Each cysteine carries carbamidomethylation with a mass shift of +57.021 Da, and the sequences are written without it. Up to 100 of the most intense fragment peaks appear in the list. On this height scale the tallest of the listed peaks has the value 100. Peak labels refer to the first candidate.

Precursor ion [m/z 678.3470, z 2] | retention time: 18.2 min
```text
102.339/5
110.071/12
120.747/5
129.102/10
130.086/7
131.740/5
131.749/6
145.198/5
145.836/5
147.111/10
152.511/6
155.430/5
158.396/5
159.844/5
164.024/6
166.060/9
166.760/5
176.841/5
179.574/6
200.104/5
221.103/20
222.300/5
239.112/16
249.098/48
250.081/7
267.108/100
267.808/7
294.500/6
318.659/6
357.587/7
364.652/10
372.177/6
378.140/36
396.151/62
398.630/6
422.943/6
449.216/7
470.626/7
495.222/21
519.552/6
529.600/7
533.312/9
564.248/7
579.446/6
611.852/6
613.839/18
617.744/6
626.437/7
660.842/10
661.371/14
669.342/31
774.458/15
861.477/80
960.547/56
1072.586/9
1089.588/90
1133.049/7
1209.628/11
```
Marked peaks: 147.111 (y1 +K), 533.312 (y4 +RTE), 661.371 (y5 +Q), 774.458 (y6 +I), 861.477 (y7 +S), 960.547 (y8 +V), 1089.588 (y9 +E), 613.839 (y10²⁺ +H), 267.108 (b2 +EH), 396.151 (b3 +E), 495.222 (b4 +V), 129.102 (y1-H2O), 130.086 (y1-NH3), 1209.628 (y10-NH3), 249.098 (b2-H2O), 378.140 (b3-H2O), 564.248 (b5-H2O), 239.112 (a2), 669.342 (p-H2O²⁺), 110.071 (imm(H))
Hits:
  EHEVSIQRTEK 99%
Modified residues: none; Calculated mass: 1354.6841 Da; Error: -3.4 ppm; Share of listed intensity explained: 72%; Protein: Golgin subfamily A member 4 (GOLGA4, Q13439); Species: Homo sapiens; Order not fixed by the main ion series: R8-E10

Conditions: Taxon: Homo sapiens. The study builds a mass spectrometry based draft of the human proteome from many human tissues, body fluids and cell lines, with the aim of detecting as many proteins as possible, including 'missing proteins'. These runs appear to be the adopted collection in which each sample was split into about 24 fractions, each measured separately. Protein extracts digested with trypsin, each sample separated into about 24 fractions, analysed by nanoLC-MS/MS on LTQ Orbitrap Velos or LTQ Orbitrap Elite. Proteins were proteolysed with trypsin. The method of fragmentation was HCD.